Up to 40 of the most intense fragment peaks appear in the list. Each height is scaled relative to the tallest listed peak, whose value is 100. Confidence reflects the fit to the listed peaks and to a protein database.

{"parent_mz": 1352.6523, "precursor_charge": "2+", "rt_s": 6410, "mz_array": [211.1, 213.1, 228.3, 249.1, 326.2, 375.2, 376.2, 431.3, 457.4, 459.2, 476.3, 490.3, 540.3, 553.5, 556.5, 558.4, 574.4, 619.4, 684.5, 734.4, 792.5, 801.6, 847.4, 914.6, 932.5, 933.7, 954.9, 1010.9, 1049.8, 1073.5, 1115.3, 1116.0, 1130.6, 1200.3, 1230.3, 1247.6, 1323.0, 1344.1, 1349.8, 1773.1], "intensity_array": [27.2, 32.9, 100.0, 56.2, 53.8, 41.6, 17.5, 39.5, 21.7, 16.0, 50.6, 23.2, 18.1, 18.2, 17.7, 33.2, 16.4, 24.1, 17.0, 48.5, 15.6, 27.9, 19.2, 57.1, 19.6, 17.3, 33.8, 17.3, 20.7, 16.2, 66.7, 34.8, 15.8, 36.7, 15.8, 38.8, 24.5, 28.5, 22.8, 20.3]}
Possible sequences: {"VQFTPDLMPSDILGTEILDEDAER": "90%"}
Modifications: none
Elemental formula: C117H186N28O43S
Theoretical neutral mass: 2703.2949 Da
Explained intensity: 50%
Bonds covered: 9 of 23
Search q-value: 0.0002
Assigned peaks: y4 = 490.3, y5 = 619.4, y6 = 734.4, y7 = 847.4, y11 = 1247.6, y16 = 1773.1, y20++ = 1115.3, b2 = 228.3, b4 = 476.3, b7 = 801.6, b8 = 932.5, y22-H2O++ = 1230.3, b2-NH3 = 211.1, b4-NH3 = 459.2, b5-NH3 = 556.5, b8-H2O = 914.6, y3 or b3 = 375.2

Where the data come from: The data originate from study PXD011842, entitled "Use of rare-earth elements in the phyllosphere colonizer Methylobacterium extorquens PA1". Taxon: Methylorubrum extorquens PA1. Recorded for this sample: strain: PA1; material: bacterial cells. Protein digestion was performed with trypsin. Acquired on Orbitrap Fusion with HCD. The fragment scans are low resolution (about ±0.5 m/z).